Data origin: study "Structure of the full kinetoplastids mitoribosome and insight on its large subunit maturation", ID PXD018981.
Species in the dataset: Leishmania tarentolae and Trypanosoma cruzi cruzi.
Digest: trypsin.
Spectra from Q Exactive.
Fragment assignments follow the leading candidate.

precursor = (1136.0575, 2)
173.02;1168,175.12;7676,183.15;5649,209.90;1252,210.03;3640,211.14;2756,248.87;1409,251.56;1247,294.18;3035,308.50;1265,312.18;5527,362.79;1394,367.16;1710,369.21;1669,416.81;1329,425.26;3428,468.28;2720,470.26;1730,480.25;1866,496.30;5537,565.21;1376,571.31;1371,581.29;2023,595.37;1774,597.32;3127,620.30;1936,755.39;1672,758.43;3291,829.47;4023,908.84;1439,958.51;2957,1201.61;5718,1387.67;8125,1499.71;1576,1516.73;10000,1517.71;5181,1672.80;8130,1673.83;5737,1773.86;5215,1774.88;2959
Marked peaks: y1 (175.12); internal PL-CO (183.15); internal PL (211.14); y2 (312.18); b4-H2O (367.16); internal SAPL (369.21); y3 (425.26); internal PLTGV (468.28); b5-H2O (480.25); y4 (496.30); b6-H2O (581.29); y5 (595.37); internal PLTGVE (597.32); b8 (755.39); y6 (758.43); y7 (829.47); y8 (958.51); y10 (1201.61); y12 (1387.67); y13-NH3 (1499.71); y13 (1516.73); y15 (1672.80); y16 (1773.86)
Best candidate: ESAPLTGVEGEGWEAYVALHR, very high
Molecular formula: C101H151N27O33
Calculated mass: 2270.0968 Da
Precursor error: +1.6 ppm
Cleavages seen: 13 of 20
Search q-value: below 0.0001
Protein: Uncharacterized protein (LtaPh_3315600, A0A640KQV2)